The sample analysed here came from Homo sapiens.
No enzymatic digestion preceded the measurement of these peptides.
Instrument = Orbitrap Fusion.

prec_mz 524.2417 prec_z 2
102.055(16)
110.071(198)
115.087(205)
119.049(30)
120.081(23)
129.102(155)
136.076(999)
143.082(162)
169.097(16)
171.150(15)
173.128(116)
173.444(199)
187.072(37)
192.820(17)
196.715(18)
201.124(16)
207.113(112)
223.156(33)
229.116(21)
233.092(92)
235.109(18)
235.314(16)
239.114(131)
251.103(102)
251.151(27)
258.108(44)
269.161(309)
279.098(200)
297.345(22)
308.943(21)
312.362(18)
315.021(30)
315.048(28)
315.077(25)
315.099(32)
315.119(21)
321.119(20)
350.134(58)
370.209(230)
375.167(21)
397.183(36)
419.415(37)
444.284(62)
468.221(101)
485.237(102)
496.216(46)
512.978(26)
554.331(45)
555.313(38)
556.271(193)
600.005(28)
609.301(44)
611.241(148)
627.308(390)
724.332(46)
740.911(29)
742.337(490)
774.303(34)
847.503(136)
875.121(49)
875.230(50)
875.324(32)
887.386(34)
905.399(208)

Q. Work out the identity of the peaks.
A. y2 +HL (269.161) | y3 +T (370.209) | y4 +D (485.237) | y5 +A (556.271) | y6 +A (627.308) | y7 +D (742.337) | y8 +Y (905.399) | b2 +AA (143.082) | y2-H2O (251.151) | y6-H2O (609.301) | y7-H2O (724.332) | y8-H2O (887.386) | a2 (115.087) | internal DA (187.072) | internal AY-CO (207.113) | internal AY (235.109) | internal TH (239.114) | internal YD-CO (251.103) | internal DAA (258.108) | internal YD (279.098) | internal AYD (350.134) | Imm-H (110.071) | Imm-Y (136.076)

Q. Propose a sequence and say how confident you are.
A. AAYDAADTHL - very strong, 99%